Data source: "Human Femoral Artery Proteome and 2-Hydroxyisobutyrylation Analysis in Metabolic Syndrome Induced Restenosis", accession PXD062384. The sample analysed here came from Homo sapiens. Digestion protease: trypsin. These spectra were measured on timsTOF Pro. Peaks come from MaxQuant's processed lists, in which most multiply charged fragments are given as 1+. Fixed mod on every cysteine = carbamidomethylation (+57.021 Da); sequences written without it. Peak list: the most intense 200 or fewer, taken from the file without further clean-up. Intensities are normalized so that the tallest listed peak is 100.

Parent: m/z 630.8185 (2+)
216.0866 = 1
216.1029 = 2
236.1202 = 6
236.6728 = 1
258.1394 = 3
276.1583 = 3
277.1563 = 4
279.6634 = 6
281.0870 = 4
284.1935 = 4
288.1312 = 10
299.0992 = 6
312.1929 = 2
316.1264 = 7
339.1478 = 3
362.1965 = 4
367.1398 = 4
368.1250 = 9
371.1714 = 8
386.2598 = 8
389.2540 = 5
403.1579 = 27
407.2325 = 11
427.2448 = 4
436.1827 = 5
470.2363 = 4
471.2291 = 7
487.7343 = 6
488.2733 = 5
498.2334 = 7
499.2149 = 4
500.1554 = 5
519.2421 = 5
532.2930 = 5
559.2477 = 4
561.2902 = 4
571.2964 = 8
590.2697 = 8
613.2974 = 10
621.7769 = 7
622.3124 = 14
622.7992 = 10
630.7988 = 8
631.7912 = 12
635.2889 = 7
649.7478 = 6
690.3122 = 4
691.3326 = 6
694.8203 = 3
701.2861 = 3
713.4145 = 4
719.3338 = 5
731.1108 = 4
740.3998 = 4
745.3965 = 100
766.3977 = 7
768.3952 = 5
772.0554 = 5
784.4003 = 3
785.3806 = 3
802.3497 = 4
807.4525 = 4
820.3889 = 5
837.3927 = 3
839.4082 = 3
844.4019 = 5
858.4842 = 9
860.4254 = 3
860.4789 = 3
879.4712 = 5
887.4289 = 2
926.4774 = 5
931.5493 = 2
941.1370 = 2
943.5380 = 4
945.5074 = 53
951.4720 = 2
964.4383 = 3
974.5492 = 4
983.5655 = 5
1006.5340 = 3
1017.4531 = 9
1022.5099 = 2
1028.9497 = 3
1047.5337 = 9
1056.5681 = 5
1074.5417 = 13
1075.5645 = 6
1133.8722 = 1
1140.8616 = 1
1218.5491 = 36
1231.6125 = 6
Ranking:
1. WQ(deam)SIPLCVEK, probability 99%
Calculated monoisotopic mass: 1259.6220 Da
Mass error: +0.3 ppm
Matched intensity: 41%
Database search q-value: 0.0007
Source protein: Complement factor H (CFH, P08603)
Protein positions: 858-867
Residues whose order the peaks leave open: L6-V8, E9-K10
Annotation: y6 (745.3965), y8 (945.5074), b3 (403.1579), precursor-17^2 (622.3124), y9 (1074.5417), a2 (288.1312), b5 (613.2974), y7 (858.4842), int(PLC) (371.1714), b4-18 (498.2334), b2 (316.1264), b2-17 (299.0992), b4-17 (499.2149), y2 (276.1583)